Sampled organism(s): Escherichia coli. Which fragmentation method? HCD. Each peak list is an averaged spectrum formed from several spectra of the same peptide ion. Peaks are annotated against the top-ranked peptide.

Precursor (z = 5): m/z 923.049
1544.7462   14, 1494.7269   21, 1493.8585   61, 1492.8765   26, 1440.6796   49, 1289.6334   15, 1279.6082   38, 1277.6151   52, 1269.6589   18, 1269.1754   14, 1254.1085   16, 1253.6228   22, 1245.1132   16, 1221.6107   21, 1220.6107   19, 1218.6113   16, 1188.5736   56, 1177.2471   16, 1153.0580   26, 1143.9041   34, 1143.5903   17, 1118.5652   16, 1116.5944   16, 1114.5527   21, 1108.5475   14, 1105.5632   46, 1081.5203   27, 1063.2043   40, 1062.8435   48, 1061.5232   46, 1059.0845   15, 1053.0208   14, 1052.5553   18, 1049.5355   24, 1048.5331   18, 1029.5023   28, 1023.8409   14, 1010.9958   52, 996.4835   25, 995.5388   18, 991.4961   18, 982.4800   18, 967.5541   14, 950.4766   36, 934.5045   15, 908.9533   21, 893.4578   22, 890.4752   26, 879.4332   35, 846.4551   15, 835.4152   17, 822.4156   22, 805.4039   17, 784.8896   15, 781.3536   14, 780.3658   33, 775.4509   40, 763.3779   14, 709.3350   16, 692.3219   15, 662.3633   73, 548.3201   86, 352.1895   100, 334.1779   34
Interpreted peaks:
ion	m/z
y4	548.32
y5 +N	662.36
y6 +I	775.45
y7 +D	890.48
y9 +GT	1048.53
y10 +G	1105.56
y11 +D	1220.61
y12 +G	1277.62
y13 +Y	1440.68
y14(2+) +K	784.89
y15(2+) +T	835.42
y16(2+) +F	908.95
y17(2+) +F	982.48
y18(2+) +G	1011.00
y19(2+) +T	1061.52
y23(2+)	1253.62
y28(3+)	996.48
y29(3+) +V	1029.50
y32(3+) +GVV	1114.55
y33(3+) +S	1143.59
y34(3+) +T	1177.25
b15(2+)	763.38
b35(3+)	1188.57
b38(3+) +GTD	1279.61
y19-NH3(2+)	1053.02
y23-NH3(2+)	1245.11
b6-H2O	692.32
b7-H2O	805.40
y11 13C	1221.61
y23(2+) 13C	1254.11
Candidate: MKAQ(deam)YSIAGMTSGVVVGTDHAAEAITGFFTKYGDGGTDINPLYR
P(correct): 99%
Calculated monoisotopic mass: 4610.2098 Da
Intensity explained: 51%
Source protein: NH(3)-dependent NAD(+) synthetase (nadE, P18843)
Species: Escherichia coli